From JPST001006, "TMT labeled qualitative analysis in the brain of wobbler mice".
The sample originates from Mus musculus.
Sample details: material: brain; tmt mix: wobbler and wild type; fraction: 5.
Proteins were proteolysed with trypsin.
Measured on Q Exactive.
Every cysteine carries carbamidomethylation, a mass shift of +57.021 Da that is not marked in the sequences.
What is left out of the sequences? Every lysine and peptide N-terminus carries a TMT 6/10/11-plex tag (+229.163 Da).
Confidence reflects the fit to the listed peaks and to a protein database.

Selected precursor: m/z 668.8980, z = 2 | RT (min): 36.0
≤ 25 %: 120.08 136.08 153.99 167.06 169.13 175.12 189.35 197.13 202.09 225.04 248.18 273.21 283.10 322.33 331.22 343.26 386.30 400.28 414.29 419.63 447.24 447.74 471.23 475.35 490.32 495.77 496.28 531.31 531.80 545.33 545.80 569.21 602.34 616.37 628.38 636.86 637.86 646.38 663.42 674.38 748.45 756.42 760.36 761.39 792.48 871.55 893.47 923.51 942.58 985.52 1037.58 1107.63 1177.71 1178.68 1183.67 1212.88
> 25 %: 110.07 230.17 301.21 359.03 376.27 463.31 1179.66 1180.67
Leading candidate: AIMESLSK
Match probability: 99%
Modified residues: only the fixed ones
Elemental formula: C53[13C]8H107N11[15N]2O17S
Precursor error: -1.7 ppm
Intensity explained: 35%
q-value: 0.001
Organism: Mus musculus
Residues whose order the peaks leave open: none
Assignments: 230.17 -> cleaved tag; 273.21 -> a1+; 301.21 -> b1+; 376.27 -> y1+; 386.30 -> a2+; 414.29 -> b2+; 463.31 -> y2+; 545.33 -> b3+; 646.38 -> y4-NH3+; 663.42 -> y4+; 674.38 -> b4+; 761.39 -> b5+; 792.48 -> y5+; 923.51 -> y6+